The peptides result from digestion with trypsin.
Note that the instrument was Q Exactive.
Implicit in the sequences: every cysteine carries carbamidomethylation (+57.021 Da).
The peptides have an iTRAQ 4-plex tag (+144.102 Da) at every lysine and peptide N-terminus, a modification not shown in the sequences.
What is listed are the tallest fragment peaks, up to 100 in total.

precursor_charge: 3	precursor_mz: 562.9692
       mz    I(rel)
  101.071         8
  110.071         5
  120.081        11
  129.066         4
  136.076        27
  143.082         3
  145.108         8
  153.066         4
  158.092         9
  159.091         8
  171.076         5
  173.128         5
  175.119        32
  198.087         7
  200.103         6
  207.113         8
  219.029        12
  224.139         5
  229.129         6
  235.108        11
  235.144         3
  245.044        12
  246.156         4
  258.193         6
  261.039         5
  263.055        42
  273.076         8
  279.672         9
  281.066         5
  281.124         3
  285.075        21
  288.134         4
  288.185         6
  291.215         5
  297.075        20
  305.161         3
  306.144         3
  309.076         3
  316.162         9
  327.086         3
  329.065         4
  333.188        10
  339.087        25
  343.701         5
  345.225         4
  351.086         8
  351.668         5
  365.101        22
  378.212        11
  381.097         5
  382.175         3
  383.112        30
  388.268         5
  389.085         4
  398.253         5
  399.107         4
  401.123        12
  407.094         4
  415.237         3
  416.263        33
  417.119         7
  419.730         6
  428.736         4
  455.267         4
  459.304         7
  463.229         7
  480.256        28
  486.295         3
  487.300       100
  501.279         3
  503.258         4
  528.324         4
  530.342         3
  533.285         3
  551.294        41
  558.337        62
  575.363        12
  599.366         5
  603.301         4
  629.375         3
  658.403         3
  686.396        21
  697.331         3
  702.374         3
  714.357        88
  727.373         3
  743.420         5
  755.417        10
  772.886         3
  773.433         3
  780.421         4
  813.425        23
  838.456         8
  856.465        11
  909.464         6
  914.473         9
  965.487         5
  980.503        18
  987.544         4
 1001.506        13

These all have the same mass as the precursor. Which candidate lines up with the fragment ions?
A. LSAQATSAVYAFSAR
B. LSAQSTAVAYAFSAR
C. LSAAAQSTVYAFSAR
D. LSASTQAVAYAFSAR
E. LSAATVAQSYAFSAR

C (LSAAAQSTVYAFSAR).

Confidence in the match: secure, 99%
Ions assigned: 175.119 (y1) | 246.156 (y2) | 333.188 (y3) | 480.256 (y4) | 551.294 (y5) | 714.357 (y6) | 813.425 (y7) | 914.473 (y8) | 1001.506 (y9) | 258.193 (b1) | 345.225 (b2) | 416.263 (b3) | 487.300 (b4) | 558.337 (b5) | 686.396 (b6) | 773.433 (b7) | 158.092 (y1-NH3) | 229.129 (y2-NH3) | 316.162 (y3-NH3) | 463.229 (y4-NH3) | 533.285 (y5-H2O) | 697.331 (y6-NH3) | 398.253 (b3-H2O) | 755.417 (b7-H2O) | 856.465 (b8-H2O) | 388.268 (a3) | 459.304 (a4) | 530.342 (a5) | 658.403 (a6) | 143.082 (AA internal) | 200.103 (AQ internal) | 207.113 (YA-CO internal) | 235.108 (YA internal) | 288.134 (AFS-H2O internal) | 306.144 (AFS internal) | 382.175 (YAF internal) | 101.071 (Imm-Q) | 120.081 (Imm-F) | 136.076 (Imm-Y) | 145.108 (intact tag)